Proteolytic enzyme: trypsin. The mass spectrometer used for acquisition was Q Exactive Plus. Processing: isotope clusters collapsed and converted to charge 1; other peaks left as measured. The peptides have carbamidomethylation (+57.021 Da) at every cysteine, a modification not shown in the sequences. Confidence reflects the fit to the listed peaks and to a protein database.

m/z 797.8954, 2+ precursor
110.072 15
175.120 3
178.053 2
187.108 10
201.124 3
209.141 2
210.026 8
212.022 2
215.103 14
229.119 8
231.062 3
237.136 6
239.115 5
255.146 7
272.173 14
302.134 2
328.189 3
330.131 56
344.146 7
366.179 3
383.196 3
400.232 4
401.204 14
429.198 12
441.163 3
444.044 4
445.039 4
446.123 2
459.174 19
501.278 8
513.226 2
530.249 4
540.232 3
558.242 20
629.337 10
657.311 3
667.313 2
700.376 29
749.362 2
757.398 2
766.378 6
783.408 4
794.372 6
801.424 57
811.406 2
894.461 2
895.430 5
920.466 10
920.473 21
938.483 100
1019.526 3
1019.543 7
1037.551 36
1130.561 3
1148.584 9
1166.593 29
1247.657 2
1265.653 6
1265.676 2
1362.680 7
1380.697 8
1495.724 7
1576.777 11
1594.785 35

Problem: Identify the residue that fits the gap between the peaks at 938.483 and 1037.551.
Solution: Peak-to-peak difference 99.068; matches valine (V), residue mass 99.068.

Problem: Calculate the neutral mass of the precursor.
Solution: By the relation M = (m/z − 1.00728) × 2, M is 1593.776 Da.

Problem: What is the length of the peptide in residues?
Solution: Its length is 14 residues.

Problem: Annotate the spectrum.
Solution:
110.072  imm H
175.120  y1
187.108  a2
201.124  int(VE-CO)
209.141  int(VH-CO)
215.103  b2
229.119  int(VE)
231.062  int(DD)
237.136  int(VH)
239.115  int(HT)
255.146  y2-NH3
272.173  y2
302.134  a3
328.189  int(VEV)
330.131  b3
344.146  int(DVE)
366.179  int(EVH)
400.232  y3
401.204  a4
429.198  b4
459.174  int(DDVE)
501.278  y4
530.249  a5
540.232  b5-H2O
558.242  b5
629.337  y5
657.311  b6
700.376  y6
766.378  a7
783.408  y7-H2O
794.372  b7
801.424  y7
920.473  y8-H2O
938.483  y8
1019.543  y9-H2O
1037.551  y9
1148.584  y10-H2O
1166.593  y10
1247.657  y11-H2O
1265.653  y11
1362.680  y12-H2O
1380.697  y12
1495.724  y13
1594.785  precursor

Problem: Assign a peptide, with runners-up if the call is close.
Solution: VDDVEVHTAQTQPR (0.99)

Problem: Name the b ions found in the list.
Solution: b2, b3, b4, b5, b6 and b7.